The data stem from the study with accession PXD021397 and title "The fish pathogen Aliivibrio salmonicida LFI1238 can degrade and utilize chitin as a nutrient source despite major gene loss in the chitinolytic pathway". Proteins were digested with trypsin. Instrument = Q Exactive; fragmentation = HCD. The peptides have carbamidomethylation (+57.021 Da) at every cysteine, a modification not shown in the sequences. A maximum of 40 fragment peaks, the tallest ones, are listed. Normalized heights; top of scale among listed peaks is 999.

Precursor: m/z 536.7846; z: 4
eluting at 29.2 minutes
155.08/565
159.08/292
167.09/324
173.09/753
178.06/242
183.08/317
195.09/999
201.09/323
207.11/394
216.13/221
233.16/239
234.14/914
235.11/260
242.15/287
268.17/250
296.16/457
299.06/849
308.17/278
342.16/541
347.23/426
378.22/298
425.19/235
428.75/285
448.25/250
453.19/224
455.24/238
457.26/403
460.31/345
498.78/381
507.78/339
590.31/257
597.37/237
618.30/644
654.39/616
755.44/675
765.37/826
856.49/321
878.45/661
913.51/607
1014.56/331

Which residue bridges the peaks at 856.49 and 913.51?
The gap comes to 57.02. The residue that fits is glycine (G), residue mass 57.02.

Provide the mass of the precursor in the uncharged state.
2143.109 Da, the result of (m/z minus 1.00728) times 4.

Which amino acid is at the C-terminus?
Lysine, i.e. K.

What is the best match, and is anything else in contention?
EALQGHFLYATGTTGHLLSK
Confidence in the match: 99%
Lower-ranked matches: none in contention

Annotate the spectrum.
internal GH 195.09 | y_2 234.14 | b_7-H2O 765.37 | a_2 173.09 | y_7 755.44 | b_8-H2O 878.45 | b_6-H2O 618.30 | y_6 654.39 | y_9 913.51 | internal GHF 342.16 | b_3-H2O 296.16 | y_3 347.23 | y_9++ 457.26 | internal YA-CO 207.11 | y_10-H2O++ 498.78 | y_4 460.31 | y_10++ 507.78 | y_10 1014.56 | internal GH-CO 167.09 | b_2 201.09 | y_8 856.49 | b_2-H2O 183.08 | y_7++ 378.22 | internal TG 159.08 | internal LQ 242.15 | y_8++ 428.75 | internal GHL 308.17 | internal YA 235.11 | y_9-H2O++ 448.25 | internal GHFL 455.24 | y_5 597.37 | y_2-H2O 216.13